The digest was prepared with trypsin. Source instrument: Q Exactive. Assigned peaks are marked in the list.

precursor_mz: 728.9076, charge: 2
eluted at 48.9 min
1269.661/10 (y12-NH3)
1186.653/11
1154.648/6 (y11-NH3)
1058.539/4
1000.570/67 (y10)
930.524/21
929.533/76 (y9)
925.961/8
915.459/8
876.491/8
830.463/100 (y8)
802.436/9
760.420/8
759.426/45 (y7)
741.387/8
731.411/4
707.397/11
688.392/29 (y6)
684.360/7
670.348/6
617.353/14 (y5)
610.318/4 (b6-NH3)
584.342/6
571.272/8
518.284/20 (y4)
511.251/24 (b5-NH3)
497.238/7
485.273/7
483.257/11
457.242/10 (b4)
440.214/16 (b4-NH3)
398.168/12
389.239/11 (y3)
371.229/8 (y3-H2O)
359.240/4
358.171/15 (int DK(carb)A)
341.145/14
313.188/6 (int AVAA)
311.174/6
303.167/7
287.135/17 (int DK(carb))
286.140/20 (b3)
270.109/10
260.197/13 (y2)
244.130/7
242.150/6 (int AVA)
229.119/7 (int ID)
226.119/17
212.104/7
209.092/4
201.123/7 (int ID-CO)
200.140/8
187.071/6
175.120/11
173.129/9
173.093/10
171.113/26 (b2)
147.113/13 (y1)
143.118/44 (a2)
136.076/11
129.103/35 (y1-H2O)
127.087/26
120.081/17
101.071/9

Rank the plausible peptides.
#1 GIDK(carb)AVAAAVEELK (prob. 90%)